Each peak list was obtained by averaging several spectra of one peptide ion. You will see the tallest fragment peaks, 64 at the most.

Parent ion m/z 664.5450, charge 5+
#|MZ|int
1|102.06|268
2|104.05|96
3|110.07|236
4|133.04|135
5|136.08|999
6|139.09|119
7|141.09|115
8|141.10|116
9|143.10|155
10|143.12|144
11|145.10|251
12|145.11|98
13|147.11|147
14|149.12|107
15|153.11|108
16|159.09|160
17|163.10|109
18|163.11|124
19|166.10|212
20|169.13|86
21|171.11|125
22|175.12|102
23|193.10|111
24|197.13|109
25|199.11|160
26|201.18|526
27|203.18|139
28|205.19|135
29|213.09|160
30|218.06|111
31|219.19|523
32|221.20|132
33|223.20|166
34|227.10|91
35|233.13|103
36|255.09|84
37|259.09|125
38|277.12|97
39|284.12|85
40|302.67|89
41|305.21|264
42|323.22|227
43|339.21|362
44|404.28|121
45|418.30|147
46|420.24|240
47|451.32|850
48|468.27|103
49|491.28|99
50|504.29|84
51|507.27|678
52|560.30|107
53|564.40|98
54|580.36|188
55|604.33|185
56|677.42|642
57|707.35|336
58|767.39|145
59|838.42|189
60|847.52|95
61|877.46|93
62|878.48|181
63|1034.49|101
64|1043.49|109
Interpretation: [iTRAQ8plex]-SDPYAFEAQMRPETASLIC[Carbamidomethyl]GLPEK[iTRAQ8plex]
Match confidence: 90%
PTMs: an iTRAQ 8-plex tag on the N-terminus, carbamidomethylation on C19 and an iTRAQ 8-plex tag on K24
Theoretical neutral mass: 3317.6886 Da
Cleavages seen: 9 of 23
Source protein: 1,4-alpha-glucan branching enzyme GlgB (glgB, P07762)
Residues: 203-226
Taxon: Escherichia coli
Residues whose order the peaks leave open: S1-D2, F6-S16, L17-C19, G20-L21
Fragment annotation:
m/z 136.08: Y immonium
m/z 451.32: y1
m/z 507.27: b2
m/z 677.42: y3
m/z 339.21: y3^2+
m/z 102.06: E immonium
m/z 305.21: tag ion
m/z 838.42: b5
m/z 580.36: y2
m/z 604.33: b3
m/z 767.39: b4
m/z 133.04: C(cam) immonium
m/z 1043.49: b16^2+
m/z 1034.49: b16-18^2+
m/z 104.05: M immonium
m/z 847.52: y5

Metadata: Sample source (organism): Escherichia coli. For these spectra the fragmentation method was HCD.